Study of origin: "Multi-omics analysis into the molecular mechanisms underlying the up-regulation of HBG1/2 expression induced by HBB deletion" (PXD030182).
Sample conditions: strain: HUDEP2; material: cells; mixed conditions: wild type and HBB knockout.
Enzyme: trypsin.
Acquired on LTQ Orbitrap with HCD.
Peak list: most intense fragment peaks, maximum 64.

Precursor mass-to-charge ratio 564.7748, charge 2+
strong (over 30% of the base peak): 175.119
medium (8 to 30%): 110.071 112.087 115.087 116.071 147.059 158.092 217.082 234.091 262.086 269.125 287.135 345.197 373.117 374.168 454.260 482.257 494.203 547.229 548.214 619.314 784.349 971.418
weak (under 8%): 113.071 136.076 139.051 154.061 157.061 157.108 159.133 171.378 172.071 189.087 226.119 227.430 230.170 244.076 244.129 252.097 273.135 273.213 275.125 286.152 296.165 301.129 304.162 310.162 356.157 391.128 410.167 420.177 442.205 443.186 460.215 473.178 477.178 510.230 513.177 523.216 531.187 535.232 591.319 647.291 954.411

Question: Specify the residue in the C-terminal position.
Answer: R (arginine).

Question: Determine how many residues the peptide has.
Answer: Residue count: 7.

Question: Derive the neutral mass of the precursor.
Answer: 1127.535 Da, the result of (m/z minus 1.00728) times 2.

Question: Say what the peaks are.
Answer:
110.071: immonium H
112.087: immonium R-17
136.076: immonium Y
157.108: y1-18
158.092: y1-17
175.119: y1
230.170: intact tag
273.135: internal-HY-28
275.125: internal-HH
301.129: internal-HY
345.197: b1
454.260: a2
473.178: internal-HYGD
482.257: b2
510.230: y4
591.319: a3
619.314: b3
647.291: y5
784.349: y6

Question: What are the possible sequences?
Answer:
#1 (tmt)-DHHYGDR - 90%

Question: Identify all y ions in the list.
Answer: y1, y4, y5 and y6.

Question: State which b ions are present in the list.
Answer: b1, b2 and b3.